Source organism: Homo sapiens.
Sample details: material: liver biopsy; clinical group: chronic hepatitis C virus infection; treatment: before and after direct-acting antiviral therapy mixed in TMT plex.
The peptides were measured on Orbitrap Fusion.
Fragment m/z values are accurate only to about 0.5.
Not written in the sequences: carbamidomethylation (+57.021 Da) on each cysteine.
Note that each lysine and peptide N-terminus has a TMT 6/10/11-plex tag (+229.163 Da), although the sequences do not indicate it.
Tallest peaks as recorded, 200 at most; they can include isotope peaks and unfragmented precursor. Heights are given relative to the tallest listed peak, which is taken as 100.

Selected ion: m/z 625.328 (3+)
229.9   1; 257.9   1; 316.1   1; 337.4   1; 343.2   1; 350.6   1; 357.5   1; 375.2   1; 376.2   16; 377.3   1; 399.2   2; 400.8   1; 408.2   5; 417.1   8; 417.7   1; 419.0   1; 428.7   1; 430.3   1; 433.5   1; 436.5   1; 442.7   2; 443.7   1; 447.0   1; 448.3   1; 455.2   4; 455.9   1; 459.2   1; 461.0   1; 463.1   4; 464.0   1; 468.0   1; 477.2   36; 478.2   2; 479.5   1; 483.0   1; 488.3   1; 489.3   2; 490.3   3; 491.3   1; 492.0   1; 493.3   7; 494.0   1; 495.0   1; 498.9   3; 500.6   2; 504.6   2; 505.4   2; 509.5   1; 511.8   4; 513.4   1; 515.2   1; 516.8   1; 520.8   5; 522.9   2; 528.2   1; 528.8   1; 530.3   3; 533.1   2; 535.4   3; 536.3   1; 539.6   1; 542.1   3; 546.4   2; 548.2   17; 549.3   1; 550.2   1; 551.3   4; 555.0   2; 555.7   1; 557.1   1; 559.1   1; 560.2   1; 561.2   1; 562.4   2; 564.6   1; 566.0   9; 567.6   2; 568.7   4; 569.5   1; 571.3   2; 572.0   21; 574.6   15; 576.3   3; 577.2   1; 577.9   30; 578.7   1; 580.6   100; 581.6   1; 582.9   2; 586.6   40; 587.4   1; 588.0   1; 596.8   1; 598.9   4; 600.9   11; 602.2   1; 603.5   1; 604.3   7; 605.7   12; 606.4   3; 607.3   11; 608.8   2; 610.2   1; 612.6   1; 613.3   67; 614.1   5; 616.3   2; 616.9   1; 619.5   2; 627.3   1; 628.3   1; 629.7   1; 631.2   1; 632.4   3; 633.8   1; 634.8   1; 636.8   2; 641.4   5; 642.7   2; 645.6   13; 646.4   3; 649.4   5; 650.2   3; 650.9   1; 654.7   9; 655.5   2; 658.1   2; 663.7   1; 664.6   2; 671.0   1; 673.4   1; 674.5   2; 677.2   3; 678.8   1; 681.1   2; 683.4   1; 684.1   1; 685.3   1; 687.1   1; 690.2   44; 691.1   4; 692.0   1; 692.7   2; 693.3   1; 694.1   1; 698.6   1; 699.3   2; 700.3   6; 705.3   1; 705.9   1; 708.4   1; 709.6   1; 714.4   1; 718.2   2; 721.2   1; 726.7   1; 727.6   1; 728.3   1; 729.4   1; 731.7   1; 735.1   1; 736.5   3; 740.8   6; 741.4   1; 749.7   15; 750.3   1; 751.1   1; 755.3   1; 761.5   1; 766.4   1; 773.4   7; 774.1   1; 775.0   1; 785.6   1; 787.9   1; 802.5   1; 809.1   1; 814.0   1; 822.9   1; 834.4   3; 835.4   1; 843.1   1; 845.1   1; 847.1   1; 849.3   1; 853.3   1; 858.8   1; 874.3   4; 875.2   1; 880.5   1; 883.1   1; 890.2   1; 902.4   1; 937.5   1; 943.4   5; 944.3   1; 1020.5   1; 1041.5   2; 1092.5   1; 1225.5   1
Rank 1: LFPADTS(ph)PSTATK, probable or LFPADT(ph)SPSTATK, unlikely
Too few site-determining ions to place the modification firmly.
Chemical formula: C75[13C]8H135N16[15N]2O28P
Calculated mass: 1872.9640 Da
Intensity explained: 34%
Protein: Zinc finger CCHC domain-containing protein 8 (ZCCHC8, Q6NZY4)
Protein positions: 643-655
Organism: Homo sapiens
Measured neutral mass: 1872.962 Da
Residues the ladder does not order: L1-F2, P3-D5
Assignments, assuming the first:
y1	376.2
y2	477.2
y3	548.2
y4	649.4
y5	736.5
y6++	417.1
y8++	551.3
b2	490.3
b5	773.4
b6	874.3
b7	1041.5
b9++	613.3
b11++	699.3
b12++	749.7
y3-H2O	530.3
y4-NH3	632.4
b7-H3PO4	943.4
b8-H3PO4++	520.8
b10-H2O++	654.7
b11-H2O++	690.2
y1 M+1	377.3
y2 M+1	478.2
b2 M+1	491.3
y3 M+1	549.3
b6 M+1	875.2
b7-H3PO4 M+1	944.3